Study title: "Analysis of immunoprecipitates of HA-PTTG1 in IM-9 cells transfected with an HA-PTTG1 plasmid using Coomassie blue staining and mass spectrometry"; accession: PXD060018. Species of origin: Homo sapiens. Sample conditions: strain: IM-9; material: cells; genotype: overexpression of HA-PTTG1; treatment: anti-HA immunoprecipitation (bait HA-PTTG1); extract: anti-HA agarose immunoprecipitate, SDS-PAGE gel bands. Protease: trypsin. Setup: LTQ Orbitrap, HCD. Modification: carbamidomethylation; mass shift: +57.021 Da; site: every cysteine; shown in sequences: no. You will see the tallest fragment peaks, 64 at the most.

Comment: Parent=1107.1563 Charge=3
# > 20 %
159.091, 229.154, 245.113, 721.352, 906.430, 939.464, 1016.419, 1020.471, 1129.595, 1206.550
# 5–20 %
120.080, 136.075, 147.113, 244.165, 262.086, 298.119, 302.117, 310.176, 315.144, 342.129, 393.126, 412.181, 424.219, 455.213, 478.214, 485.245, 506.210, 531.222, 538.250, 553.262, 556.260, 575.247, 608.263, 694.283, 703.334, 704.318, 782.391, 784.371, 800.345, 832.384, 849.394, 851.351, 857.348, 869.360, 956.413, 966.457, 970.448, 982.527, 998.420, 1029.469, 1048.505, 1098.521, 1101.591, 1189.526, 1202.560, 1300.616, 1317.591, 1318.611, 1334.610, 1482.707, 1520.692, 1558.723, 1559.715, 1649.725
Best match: TCMITDFFPEDITVEWQWNGQPAENYK
Conf.: high
Modifications: only the fixed ones
Elemental formula: C150H211N35O47S2
Calculated monoisotopic mass: 3318.4638 Da
Error: -5.0 ppm
Explained intensity: 54%
Bonds covered: 16 of 26
Specificity: one end was not made by the enzyme
Assignments: 120.080 F immonium | 136.075 Y immonium | 147.113 y1 | 159.091 W immonium | 262.086 b2 | 310.176 y2 | 315.144 internal WQ | 342.129 internal PED | 393.126 b3 | 412.181 internal PAEN | 424.219 y3 | 455.213 internal PEDI | 478.214 a4 | 506.210 b4 | 553.262 y4 | 556.260 internal PEDIT | 575.247 internal PAENY | 703.334 y6-H2O | 704.318 y6-NH3 | 721.352 y6 | 832.384 y7-NH3 | 869.360 b7 | 906.430 y8 | 1016.419 b8 | 1020.471 y9 | 1189.526 y10-NH3 | 1206.550 y10 | 1317.591 y11-NH3 | 1334.610 y11 | 1520.692 y12 | 1649.725 y13